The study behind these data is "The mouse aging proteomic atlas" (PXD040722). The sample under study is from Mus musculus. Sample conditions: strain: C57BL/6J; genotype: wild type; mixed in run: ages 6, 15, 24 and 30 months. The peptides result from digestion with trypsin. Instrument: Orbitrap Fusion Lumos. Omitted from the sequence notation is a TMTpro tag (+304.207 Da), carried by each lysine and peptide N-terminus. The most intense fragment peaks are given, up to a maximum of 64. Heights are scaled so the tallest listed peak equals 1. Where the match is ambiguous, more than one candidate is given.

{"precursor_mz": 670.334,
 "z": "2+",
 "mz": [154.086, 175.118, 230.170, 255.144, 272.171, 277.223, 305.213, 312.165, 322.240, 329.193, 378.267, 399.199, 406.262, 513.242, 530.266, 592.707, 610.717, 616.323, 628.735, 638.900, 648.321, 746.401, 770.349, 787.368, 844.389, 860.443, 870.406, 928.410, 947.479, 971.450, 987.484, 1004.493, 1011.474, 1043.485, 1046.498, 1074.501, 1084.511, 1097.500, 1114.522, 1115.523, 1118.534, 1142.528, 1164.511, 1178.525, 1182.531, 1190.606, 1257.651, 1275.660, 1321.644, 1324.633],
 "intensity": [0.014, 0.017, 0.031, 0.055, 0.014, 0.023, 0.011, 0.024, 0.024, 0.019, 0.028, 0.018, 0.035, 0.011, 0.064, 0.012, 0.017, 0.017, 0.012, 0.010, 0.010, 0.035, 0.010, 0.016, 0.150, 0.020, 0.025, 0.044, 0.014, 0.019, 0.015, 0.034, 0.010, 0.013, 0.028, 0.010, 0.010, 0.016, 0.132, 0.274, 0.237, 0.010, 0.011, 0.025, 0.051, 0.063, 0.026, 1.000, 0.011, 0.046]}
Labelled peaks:
- y1 +R, 175.118
- y2 +P, 272.171
- y3 +G, 329.193
- y5 +NS, 530.266
- y7 +QE, 787.368
- b1 +T, 406.262
- b6, 1011.474
- y2-NH3, 255.144
- y3-NH3, 312.165
- y4-NH3, 399.199
- y5-NH3, 513.242
- y8-CH4SO, 870.406
- b4-CH4SO, 746.401
- b5-CH4SO, 860.443
- b6-CH4SO, 947.479
- b7-CH4SO, 1004.493
- a1, 378.267
- cleaved tag, 305.213
Leading candidate: TM(+15.99)QENSGPR
Reliability: high, 90%
Modifications: oxidation on M2 | Theoretical neutral mass: 1338.6523 Da | Explained intensity: 16% | Bonds covered: 6 of 8 | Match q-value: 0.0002 | Observed mass: 1338.653 Da | Stretches of unproven order: Q3-E4, N5-S6